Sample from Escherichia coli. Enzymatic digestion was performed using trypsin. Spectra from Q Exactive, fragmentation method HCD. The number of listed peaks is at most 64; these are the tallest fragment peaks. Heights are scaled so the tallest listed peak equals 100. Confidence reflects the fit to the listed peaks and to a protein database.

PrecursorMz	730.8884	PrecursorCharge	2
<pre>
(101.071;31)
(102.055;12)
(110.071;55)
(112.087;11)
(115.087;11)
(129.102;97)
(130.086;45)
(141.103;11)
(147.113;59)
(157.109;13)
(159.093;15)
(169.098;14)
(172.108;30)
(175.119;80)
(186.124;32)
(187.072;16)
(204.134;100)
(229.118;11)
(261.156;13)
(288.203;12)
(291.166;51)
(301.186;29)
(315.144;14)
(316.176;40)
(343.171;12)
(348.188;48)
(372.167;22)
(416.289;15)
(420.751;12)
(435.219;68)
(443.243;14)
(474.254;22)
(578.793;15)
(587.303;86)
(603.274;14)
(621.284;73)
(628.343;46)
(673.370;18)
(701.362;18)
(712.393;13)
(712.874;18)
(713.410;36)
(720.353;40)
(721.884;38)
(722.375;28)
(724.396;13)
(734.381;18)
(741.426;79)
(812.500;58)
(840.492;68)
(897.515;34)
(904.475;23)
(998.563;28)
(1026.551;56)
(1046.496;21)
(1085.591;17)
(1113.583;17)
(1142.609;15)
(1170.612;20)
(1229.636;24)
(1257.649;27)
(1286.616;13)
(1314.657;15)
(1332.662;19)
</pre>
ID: RGETIALVGESGSGK - about even, 50%; else RGETLAIVGESGSGK - about even, 50%
Fragment matches, taking the likeliest candidate: 147.11 [y(1)+ +K], 204.13 [y(2)+ +G], 291.17 [y(3)+ +S], 348.19 [y(4)+ +G], 435.22 [y(5)+ +S], 621.28 [y(7)+ +GE], 720.35 [y(8)+ +V], 904.48 [y(10)+ +AL], 343.17 [b(3)+ +RGE], 628.34 [b(6)+ +TIA], 741.43 [b(7)+ +L], 840.49 [b(8)+ +V], 420.75 [b(8)++], 897.52 [b(9)+ +G], 1026.55 [b(10)+ +E], 1113.58 [b(11)+ +S], 1170.61 [b(12)+ +G], 1257.65 [b(13)+ +S], 1314.66 [b(14)+ +G], 129.10 [y(1)-H2O+], 130.09 [y(1)-NH3+], 186.12 [y(2)-H2O+], 603.27 [y(7)-H2O+], 1229.64 [y(13)-H2O+], 724.40 [b(7)-NH3+], 812.50 [a(8)+], 998.56 [a(10)+], 1085.59 [a(11)+], 1142.61 [a(12)+], 721.88 [precursor-H2O++], 722.38 [precursor-NH3++], 187.07 [internal-GE], 102.06 [immonium E], 112.09 [immonium R-NH3]